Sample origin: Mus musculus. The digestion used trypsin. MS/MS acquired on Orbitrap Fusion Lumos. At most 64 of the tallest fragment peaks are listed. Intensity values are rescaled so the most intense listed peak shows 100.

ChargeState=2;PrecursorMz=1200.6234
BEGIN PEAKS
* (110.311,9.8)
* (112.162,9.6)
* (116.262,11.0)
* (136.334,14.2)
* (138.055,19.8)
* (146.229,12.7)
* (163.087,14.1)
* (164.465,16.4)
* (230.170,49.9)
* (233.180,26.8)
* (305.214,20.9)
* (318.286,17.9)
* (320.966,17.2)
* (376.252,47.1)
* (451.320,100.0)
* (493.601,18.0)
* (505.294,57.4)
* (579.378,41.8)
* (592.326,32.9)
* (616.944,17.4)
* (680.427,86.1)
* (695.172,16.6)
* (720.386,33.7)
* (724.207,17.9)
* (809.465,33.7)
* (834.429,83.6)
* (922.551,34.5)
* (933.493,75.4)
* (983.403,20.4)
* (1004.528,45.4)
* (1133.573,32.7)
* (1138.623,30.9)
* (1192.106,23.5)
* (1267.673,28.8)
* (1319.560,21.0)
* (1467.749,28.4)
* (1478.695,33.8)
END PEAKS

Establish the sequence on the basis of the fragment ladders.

Precursor at m/z 1200.6234 and 2+, hence neutral mass 2399.232 Da.

The y-ion series, read from the C-terminus, with a start of 19.018 (water plus a proton):
y1 451.320: +432.302 = K(+304.21)
y2 579.378: +128.058 = Q
y3 680.427: +101.049 = T
y4 809.465: +129.038 = E
y5 922.551: +113.086 = L/I
y7 1138.623: +216.072 = a mass that would fit D + T, or E + S
y8 1267.673: +129.050 = E
y10 1467.749: +200.076 = a mass that would fit A + E, or C + P
How far from the last y ion to MH+? 932.49 = an unassigned stretch

b series, read from the N-terminus, beginning at a proton (1.007):
b1 376.252: +375.245 = A with the terminal +304.21
b2 505.294: +129.042 = E
b3 592.326: +87.032 = S
b4 720.386: +128.060 = Q
b5 834.429: +114.043 = N
b6 933.493: +99.064 = V
b7 1004.528: +71.035 = A
b8 1133.573: +129.045 = E
b? 1478.695: +345.122 = an unassigned stretch

Together the steps give [+304.2071]-AESQNVAEE<gap 216.072>LETQK[+304.2071], with each open stretch written as its mass. Mass does not tell L from I, so L stands for either.

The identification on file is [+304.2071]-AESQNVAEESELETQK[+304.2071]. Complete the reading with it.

SE accounts for the 216.072 gap (calc. 216.075).
The whole peptide comes to 2399.231 Da, against 2399.232 measured.

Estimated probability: 0.99
Fragment assignments: 451.320 y1 | 680.427 y3 | 834.429 b5 | 933.493 b6 | 505.294 b2 | 376.252 b1 | 1004.528 b7 | 579.378 y2 | 922.551 y5 | 1478.695 b11 | 809.465 y4 | 720.386 b4 | 592.326 b3 | 1133.573 b8 | 1138.623 y7 | 1267.673 y8 | 1467.749 y10 | 1192.106 precursor-NH3++ | 305.214 whole tag